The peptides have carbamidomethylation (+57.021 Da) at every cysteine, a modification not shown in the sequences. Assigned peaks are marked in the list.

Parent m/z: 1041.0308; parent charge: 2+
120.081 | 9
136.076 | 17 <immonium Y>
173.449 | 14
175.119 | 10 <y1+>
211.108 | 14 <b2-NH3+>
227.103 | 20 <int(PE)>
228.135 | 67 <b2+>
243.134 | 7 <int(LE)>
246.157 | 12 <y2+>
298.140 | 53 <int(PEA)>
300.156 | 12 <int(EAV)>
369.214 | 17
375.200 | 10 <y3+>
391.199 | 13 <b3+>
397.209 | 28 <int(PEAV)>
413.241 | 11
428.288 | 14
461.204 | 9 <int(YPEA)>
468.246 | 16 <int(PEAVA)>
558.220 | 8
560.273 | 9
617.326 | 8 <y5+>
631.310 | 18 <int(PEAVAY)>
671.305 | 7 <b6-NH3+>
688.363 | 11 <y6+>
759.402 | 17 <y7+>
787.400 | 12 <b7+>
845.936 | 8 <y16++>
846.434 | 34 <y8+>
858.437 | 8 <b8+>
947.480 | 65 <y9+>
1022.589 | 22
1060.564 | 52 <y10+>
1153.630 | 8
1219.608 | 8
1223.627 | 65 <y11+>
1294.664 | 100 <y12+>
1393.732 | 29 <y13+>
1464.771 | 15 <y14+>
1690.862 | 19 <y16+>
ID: LNYPEAVAYITSAALEEAR
Assignment confidence: firm
Other possibilities: none found
Modified residues: none
Chemical formula: C93H145N23O31
Calculated mass: 2080.0477 Da
Precursor error: -0.3 ppm
Share of listed intensity explained: 86%
Bond coverage: 15 of 18
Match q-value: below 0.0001

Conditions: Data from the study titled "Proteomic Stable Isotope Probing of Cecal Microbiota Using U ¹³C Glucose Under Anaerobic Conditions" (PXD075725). Recorded for this sample: organism: mouse cecal microbiota; treatment: 100% U-13C glucose labelling; medium: deoxygenated M9 medium with 0.3 g/L sodium thioglycolate; setting: anaerobic incubation. The digest was prepared with trypsin. Fragmentation was carried out by HCD, with Orbitrap Fusion Lumos as the instrument.